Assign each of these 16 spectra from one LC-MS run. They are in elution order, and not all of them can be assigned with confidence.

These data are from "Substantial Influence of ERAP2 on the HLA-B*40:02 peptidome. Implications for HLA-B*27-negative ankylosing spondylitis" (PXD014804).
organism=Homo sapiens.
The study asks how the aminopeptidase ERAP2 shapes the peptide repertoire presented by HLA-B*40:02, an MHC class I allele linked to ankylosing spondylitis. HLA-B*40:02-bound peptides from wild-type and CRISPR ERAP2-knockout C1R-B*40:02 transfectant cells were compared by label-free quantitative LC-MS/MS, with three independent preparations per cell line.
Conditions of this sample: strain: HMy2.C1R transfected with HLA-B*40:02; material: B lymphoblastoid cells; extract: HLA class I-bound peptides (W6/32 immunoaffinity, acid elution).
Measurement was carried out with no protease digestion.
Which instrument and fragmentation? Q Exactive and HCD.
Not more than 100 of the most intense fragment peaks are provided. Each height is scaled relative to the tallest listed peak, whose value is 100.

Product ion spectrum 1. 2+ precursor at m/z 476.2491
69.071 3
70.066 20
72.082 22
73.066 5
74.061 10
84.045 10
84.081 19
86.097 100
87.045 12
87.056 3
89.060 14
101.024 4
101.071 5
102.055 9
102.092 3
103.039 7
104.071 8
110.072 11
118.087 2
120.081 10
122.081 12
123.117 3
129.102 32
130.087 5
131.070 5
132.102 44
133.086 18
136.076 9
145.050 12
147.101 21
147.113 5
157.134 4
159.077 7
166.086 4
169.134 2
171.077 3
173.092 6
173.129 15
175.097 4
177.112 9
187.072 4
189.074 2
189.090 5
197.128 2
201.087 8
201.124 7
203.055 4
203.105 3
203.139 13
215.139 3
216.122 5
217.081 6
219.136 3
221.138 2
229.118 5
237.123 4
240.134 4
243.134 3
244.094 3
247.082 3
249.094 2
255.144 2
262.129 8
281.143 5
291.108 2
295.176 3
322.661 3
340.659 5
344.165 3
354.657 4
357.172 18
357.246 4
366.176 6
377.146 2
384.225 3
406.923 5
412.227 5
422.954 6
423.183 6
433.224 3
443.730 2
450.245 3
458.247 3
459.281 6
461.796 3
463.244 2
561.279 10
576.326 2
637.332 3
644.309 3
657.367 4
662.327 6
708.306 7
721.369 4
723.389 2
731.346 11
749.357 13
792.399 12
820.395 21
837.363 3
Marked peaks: no ion series assigned
Peptide call: none found

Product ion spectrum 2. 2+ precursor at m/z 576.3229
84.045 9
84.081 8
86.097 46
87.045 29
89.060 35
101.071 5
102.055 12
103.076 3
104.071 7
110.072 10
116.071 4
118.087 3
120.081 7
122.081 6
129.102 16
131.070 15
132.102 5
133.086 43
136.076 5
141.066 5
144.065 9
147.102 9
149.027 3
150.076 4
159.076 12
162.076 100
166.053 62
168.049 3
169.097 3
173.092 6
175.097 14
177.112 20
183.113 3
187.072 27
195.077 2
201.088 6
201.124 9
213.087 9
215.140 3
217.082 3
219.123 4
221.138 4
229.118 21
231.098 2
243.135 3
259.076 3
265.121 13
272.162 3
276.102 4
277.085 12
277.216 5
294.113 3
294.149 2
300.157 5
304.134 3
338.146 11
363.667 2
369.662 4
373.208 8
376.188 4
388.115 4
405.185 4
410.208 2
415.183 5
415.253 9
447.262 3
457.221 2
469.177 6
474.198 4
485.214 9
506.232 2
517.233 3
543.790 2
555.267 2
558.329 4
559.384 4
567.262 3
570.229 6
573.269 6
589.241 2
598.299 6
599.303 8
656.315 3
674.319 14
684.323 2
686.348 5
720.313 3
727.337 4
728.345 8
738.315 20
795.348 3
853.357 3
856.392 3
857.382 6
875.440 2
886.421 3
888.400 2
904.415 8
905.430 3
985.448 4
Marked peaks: no ion series assigned
Peptide call: unidentified

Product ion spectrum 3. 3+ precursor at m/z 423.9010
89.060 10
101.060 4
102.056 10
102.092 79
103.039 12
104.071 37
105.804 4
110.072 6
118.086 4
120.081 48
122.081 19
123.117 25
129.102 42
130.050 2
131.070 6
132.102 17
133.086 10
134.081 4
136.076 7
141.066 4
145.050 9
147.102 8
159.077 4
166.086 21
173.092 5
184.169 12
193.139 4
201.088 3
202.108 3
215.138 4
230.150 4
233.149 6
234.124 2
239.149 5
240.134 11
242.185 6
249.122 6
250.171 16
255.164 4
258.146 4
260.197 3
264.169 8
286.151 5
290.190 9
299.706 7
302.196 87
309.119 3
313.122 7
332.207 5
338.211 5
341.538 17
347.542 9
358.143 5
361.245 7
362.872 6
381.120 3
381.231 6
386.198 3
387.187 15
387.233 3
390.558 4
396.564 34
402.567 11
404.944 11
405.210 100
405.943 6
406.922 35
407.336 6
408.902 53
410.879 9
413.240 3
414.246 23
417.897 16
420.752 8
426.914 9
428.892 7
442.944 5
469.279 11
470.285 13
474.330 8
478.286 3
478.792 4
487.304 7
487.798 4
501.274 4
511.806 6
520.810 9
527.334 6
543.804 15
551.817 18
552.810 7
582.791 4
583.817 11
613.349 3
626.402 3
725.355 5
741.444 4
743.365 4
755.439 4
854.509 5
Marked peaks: no ion series assigned
Peptide call: not identified

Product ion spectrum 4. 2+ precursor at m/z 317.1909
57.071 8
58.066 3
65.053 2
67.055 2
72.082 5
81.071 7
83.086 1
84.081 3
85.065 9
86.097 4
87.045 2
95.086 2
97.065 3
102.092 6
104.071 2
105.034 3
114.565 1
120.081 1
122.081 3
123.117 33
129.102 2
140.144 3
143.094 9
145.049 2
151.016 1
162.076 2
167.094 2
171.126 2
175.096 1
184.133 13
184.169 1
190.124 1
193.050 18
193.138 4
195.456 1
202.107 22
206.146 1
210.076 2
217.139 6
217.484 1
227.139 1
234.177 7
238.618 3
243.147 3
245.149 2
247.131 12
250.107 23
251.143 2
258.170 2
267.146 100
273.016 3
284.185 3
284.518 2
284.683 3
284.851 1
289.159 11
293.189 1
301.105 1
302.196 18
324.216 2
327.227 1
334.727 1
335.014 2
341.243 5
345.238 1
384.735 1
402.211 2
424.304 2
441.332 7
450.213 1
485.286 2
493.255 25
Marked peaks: no ion series assigned
Peptide call: no peptide assigned

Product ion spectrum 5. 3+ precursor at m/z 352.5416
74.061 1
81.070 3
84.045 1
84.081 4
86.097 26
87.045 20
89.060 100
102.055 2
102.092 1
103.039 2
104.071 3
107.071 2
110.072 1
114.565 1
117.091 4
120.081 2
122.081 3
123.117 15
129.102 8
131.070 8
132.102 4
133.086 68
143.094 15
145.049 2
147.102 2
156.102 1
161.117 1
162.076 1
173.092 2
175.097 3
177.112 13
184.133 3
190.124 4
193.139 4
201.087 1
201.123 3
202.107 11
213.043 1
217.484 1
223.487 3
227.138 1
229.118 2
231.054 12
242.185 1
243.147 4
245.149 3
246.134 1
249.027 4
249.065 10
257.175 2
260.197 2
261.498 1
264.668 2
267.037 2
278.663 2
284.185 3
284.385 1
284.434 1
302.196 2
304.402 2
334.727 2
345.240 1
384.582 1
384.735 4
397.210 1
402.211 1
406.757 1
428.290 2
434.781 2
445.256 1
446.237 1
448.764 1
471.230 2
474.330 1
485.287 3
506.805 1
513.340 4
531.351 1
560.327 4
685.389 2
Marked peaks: no ion series assigned
Peptide call: unidentified

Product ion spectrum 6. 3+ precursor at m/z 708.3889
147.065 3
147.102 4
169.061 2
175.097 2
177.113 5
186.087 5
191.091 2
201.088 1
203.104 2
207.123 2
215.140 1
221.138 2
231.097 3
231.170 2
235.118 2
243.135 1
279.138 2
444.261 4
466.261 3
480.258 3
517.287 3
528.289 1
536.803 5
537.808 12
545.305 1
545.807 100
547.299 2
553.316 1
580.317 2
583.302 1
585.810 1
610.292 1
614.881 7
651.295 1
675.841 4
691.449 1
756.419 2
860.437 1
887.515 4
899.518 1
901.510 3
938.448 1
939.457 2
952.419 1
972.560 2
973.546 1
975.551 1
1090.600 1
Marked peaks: no ion series assigned
Peptide call: unidentified

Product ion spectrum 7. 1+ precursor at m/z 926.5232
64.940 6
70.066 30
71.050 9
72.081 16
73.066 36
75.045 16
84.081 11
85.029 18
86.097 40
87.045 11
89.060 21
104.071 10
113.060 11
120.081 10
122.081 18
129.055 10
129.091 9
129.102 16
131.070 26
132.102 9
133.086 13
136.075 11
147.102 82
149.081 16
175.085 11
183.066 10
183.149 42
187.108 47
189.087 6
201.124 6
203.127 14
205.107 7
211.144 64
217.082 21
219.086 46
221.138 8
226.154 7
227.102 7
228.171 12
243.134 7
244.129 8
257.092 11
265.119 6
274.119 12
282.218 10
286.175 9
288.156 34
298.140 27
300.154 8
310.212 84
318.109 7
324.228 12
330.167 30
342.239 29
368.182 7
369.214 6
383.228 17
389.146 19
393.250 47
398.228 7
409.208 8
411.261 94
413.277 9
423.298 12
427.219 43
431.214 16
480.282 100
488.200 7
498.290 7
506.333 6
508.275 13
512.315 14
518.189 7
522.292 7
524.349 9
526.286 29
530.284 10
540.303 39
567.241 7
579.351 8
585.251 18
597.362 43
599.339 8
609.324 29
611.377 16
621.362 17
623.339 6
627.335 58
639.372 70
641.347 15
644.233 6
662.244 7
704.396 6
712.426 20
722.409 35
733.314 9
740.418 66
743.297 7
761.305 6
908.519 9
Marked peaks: y2 187.108 | y3 288.156 | y6 597.362 | b2 217.082 | b3 330.167 | b4 427.219 | b5 540.303 | b6 639.372 | b7 740.418 | y4-H2O 369.214 | y6-H2O 579.351 | b4-H2O 409.208 | b5-H2O 522.292 | b6-H2O 621.362 | b7-H2O 722.409 | a2 189.087 | a6 611.377 | a7 712.426 | int. PIV 310.212 | int. LPI 324.228 | int. PIVT 411.261 | int. LPIV 423.298 | imm(P) 70.066 | imm(V) 72.081 | imm(L/I) 86.097
Peptide call: SELPIVTPA
Match probability: 0.95
Modifications: none
Intensity explained: 39%
Bond coverage: 6 of 8
Taxon: Homo sapiens
Residues whose order the peaks leave open: S1-E2, P8-A9

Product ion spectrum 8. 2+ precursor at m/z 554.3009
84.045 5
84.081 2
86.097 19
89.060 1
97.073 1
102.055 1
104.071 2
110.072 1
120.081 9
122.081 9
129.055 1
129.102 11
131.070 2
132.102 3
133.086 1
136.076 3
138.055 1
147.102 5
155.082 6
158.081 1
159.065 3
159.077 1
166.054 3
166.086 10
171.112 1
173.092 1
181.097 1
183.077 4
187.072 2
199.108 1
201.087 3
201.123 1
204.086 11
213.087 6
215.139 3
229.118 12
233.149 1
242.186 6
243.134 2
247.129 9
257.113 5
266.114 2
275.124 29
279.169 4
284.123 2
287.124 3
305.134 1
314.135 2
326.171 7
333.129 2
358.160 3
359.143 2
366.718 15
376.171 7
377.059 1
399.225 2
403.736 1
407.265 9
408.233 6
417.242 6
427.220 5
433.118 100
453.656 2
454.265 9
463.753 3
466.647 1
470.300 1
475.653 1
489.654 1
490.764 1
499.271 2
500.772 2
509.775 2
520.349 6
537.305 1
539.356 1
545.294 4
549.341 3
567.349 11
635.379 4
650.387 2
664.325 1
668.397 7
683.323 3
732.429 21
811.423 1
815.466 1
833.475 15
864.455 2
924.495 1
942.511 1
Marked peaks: no ion series assigned
Peptide call: unassigned

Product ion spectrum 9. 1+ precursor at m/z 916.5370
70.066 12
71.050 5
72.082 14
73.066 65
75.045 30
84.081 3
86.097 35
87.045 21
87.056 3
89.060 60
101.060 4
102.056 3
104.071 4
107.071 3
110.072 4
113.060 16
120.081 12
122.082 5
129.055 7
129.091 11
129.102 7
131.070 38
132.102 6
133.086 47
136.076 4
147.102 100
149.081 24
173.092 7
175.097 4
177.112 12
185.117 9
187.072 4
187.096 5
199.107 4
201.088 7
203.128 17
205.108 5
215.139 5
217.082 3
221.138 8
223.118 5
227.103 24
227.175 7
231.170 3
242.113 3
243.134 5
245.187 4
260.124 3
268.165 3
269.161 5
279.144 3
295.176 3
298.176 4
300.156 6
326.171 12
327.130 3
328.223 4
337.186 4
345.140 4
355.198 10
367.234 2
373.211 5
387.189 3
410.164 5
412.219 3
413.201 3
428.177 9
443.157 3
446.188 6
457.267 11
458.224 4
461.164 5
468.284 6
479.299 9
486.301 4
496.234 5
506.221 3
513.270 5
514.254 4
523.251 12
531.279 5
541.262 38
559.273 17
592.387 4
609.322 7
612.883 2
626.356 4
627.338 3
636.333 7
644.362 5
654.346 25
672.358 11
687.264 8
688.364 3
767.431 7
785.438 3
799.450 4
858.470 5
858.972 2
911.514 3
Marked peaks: y1 132.102 | y2 245.187 | b2 201.088 | b4 345.140 | b5 446.188 | b6 559.273 | b7 672.358 | b8 785.438 | y2-H2O 227.175 | b4-H2O 327.130 | b5-H2O 428.177 | b6-H2O 541.262 | b7-H2O 654.346 | b8-H2O 767.431 | a1 102.056 | a2 173.092 | a3 260.124 | a6 531.279 | a7 644.362 | imm(L/I) 86.097
Peptide call: EASGTLLLL
Match probability: 0.80
Competing matches: GESATIILL, 0.05; none of these, 0.15
Different peptides fit this precursor.

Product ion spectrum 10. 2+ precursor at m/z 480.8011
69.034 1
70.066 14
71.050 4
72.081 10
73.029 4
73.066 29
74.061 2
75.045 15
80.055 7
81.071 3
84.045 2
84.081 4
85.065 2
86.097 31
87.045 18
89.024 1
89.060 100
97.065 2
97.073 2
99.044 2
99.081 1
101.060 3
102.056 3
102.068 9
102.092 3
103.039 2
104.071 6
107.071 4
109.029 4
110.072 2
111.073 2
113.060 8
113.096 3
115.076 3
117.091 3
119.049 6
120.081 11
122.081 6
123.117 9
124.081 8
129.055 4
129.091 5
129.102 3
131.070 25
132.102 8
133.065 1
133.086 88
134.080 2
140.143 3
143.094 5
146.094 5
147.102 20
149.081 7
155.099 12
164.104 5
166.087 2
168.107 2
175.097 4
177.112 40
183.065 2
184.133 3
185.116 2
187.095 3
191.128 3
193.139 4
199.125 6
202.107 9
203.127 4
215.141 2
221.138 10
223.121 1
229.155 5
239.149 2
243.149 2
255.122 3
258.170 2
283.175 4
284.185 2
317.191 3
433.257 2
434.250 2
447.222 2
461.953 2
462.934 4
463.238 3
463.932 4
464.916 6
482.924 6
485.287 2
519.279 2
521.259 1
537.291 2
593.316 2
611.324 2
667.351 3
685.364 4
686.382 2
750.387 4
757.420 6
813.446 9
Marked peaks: no ion series assigned
Peptide call: unassigned

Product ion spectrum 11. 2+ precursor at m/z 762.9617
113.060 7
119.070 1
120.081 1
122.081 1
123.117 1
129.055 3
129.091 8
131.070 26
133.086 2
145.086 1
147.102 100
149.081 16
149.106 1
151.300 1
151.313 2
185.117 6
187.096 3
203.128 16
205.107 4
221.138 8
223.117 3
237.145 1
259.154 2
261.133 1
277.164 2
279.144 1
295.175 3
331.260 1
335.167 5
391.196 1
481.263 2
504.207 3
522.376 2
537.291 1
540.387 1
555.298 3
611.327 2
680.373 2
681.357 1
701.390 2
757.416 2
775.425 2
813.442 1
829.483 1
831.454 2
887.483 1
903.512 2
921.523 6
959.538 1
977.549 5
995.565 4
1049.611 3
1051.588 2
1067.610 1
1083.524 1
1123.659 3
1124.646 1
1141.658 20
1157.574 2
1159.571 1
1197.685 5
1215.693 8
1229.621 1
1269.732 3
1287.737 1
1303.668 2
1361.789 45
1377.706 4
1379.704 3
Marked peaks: no ion series assigned
Peptide call: not identified

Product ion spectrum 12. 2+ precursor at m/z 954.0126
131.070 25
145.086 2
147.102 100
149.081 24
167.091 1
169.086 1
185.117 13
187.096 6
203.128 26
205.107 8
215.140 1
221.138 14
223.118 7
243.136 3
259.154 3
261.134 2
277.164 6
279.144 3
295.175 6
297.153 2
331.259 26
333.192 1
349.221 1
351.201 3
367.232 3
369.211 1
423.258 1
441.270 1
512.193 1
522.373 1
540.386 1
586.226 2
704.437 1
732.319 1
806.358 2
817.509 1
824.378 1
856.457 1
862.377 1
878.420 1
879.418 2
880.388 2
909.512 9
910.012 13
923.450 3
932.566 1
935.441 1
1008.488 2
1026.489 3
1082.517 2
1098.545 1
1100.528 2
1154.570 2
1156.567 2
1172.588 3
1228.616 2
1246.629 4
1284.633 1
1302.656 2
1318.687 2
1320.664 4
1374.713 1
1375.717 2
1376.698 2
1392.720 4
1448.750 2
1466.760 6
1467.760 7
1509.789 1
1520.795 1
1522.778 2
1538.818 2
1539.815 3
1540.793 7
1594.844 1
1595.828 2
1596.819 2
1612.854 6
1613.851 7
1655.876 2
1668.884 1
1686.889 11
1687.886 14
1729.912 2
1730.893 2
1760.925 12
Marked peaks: no ion series assigned
Peptide call: unidentified

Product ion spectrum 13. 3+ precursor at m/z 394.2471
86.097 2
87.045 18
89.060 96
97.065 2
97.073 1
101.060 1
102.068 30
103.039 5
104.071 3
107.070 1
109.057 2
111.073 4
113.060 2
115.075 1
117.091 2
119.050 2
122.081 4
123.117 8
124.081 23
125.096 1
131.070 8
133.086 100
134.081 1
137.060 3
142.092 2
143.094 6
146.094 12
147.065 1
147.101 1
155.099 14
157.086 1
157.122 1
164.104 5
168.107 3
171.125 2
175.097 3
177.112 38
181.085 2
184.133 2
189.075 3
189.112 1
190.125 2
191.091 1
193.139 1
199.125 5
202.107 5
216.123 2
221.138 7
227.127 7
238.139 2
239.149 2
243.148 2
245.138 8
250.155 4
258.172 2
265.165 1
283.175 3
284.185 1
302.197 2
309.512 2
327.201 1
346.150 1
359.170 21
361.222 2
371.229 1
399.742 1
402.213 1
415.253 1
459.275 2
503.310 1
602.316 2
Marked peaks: no ion series assigned
Peptide call: unidentified

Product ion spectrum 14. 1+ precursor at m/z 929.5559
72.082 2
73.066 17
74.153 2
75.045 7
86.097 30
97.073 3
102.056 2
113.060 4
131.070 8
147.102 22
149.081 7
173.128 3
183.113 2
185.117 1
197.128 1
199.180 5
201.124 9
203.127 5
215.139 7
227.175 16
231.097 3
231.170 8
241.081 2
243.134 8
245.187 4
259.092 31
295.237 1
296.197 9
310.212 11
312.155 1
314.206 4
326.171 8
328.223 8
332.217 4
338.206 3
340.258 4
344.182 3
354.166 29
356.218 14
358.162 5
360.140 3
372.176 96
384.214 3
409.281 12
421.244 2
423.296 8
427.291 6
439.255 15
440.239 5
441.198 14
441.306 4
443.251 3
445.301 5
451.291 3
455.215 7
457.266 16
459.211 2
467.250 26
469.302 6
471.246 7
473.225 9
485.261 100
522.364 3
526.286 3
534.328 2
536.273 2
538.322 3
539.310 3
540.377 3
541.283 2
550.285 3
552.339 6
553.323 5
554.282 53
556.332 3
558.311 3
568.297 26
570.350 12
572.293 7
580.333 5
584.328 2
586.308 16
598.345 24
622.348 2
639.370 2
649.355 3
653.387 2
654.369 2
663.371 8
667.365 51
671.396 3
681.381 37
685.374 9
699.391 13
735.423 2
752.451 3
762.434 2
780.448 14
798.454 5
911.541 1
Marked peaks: y2 231.170 | y3 332.217 | y4 445.301 | b2 259.092 | b3 372.176 | b4 485.261 | b5 598.345 | b6 699.391 | b7 798.454 | y3-H2O 314.206 | y4-H2O 427.291 | y5-H2O 540.377 | b4-H2O 467.250 | b5-H2O 580.333 | b6-H2O 681.381 | b7-H2O 780.448 | a1 102.056 | a2 231.097 | a3 344.182 | a4 457.266 | a5 570.350 | a6 671.396 | parent-H2O 911.541 | int. TV-CO 173.128 | int. TV-H2O 183.113 | int. IT-H2O 197.128 | int. IL-CO 199.180 | int. TV 201.124 | int. IT 215.139 | int. IL 227.175 | int. EI 243.134 | int. LIT-H2O 310.212 | int. LIT 328.223 | int. EIL-H2O 338.206 | int. ILI 340.258 | int. EIL 356.218 | int. ILIT 441.306 | int. EILI 469.302 | imm(V) 72.082 | imm(L/I) 86.097
Peptide call: EEILITVL
Match probability: 0.95
Modifications: none
Intensity explained: 55%
Bond coverage: 6 of 7
Residues whose order the peaks leave open: none

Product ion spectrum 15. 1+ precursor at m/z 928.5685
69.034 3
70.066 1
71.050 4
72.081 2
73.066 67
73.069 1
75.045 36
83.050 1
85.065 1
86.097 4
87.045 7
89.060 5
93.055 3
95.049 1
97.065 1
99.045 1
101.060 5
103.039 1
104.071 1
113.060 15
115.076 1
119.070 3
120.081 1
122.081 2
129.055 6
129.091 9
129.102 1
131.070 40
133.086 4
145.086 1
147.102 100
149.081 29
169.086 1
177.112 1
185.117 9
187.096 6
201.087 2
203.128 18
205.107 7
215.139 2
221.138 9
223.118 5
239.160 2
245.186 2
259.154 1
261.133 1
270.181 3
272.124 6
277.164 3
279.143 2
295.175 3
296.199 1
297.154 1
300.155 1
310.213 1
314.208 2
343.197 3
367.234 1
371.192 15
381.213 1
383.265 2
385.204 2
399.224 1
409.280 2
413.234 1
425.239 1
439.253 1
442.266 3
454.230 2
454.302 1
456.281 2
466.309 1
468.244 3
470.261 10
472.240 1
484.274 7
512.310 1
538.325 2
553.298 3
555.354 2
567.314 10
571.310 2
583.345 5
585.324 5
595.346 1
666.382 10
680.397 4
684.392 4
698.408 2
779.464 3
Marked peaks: y2 245.186 | b2 201.087 | b3 272.124 | b4 371.192 | b5 470.261 | b6 583.345 | b7 684.392 | b7-H2O 666.382 | b8-H2O 779.464 | a4 343.197 | a5 442.266 | imm(V) 72.081 | imm(L/I) 86.097
Peptide call: AEAVVLTLL
Match probability: 0.85
Competing matches: none of these, 0.15
Modifications: none
Intensity explained: 12%
Bond coverage: 6 of 8
Taxon: Homo sapiens
Residues whose order the peaks leave open: A1-E2

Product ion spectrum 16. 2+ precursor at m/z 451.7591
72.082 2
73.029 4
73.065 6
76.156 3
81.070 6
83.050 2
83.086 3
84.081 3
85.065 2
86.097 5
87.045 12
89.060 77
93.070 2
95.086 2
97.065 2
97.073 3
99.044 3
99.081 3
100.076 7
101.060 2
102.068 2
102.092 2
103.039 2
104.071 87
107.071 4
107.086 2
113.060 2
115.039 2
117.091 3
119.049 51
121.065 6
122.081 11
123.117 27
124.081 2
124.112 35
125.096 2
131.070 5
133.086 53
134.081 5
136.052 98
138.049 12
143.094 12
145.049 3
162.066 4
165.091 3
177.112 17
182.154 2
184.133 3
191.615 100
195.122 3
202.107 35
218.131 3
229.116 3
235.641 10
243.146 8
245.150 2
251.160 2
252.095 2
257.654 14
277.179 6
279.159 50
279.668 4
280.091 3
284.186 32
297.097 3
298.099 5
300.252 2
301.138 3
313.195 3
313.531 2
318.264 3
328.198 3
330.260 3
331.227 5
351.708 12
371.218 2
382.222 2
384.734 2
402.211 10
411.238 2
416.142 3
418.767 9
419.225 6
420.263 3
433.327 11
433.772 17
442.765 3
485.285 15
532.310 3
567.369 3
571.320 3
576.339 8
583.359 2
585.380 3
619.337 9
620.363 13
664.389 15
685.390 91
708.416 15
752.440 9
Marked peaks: no ion series assigned
Peptide call: unassigned